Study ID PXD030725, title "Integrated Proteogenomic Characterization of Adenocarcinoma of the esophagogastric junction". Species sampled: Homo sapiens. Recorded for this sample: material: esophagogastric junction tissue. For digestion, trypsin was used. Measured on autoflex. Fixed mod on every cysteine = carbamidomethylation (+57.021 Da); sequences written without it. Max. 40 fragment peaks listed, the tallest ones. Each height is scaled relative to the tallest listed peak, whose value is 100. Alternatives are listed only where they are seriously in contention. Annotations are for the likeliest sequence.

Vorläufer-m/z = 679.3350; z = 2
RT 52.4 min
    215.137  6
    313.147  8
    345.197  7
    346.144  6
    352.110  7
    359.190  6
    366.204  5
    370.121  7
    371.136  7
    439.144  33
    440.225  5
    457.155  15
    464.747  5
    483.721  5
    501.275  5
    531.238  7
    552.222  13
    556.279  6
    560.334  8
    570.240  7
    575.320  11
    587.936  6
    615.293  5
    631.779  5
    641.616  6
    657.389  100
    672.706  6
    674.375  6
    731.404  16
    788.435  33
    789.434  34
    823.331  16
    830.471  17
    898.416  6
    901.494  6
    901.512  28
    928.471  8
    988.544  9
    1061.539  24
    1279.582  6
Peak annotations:
y5+ 560.334
y6+ 657.389
y7+ 788.435
y8+ 901.512
y9+ 988.544
b3+ 370.121
b4+ 457.155
b5+ 570.240
b3-H2O+ 352.110
b4-H2O+ 439.144
b5-H2O+ 552.222
internal PSQ 313.147
Top hit: [-17.0265]-QEESLMPSQVVK
Chance of being right: 90%
Molecular formula: C58H96N14O21S
Calculated mass: 1356.6595 Da
Precursor mass error: -3.0 ppm
Bond coverage: 5 of 11
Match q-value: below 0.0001
From protein: EH domain-containing protein 1 (EHD1, Q9H4M9)